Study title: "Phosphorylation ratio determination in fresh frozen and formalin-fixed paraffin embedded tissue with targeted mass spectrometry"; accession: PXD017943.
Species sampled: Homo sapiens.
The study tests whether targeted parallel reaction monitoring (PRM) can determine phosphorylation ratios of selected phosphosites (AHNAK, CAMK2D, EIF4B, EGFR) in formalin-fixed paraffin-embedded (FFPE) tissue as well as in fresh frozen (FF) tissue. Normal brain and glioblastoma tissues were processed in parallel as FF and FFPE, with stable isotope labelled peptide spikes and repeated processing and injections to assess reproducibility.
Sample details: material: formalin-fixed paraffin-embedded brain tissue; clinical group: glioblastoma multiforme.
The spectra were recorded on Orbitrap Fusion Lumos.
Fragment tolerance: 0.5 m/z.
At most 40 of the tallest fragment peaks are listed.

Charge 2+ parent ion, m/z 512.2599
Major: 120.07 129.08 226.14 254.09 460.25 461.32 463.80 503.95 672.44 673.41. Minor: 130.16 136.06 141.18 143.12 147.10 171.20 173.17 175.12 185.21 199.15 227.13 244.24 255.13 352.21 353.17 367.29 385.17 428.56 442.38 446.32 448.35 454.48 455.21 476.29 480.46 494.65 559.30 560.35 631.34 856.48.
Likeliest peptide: S[+79.9663]AILVPSEK
Posterior probability: 0.99
Modified residues: phosphorylation on S1; Elemental formula: C42H75N10O17P; Calculated mass: 1022.5049 Da; Precursor error: +0.3 ppm; Protein match: Microtubule-associated protein 2 (MAP2, P11137); Location: 1634-1642
Labelled peaks:
mz,ion
129.08,y1-H2O
141.18,b2-H3PO4
147.10,y1
254.09,b3-H3PO4
352.21,b3
367.29,b4-H3PO4
460.25,y4
559.30,y5
672.44,y6
856.48,y8